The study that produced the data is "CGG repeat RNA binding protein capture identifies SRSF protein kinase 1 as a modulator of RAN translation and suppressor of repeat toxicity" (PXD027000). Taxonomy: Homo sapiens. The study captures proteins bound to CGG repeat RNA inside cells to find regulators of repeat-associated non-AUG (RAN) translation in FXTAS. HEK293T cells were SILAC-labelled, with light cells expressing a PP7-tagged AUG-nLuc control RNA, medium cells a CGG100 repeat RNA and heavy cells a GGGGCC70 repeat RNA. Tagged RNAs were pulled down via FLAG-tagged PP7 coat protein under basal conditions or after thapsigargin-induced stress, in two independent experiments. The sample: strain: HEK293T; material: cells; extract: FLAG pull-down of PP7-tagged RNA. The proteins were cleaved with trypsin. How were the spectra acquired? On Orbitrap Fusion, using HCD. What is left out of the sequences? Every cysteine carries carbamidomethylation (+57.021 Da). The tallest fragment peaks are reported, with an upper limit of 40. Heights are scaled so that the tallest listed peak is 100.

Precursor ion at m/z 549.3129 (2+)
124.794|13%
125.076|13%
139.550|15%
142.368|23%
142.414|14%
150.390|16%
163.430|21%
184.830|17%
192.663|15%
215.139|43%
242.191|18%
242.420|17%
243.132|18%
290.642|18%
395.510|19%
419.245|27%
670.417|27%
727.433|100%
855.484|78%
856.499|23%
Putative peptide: LEQGTSALIR(+10.01)
Confidence: 65%
What each peak is:
215.139,a2
243.132,b2
419.245,y8-H2O(2+)
670.417,y6
727.433,y7
855.484,y8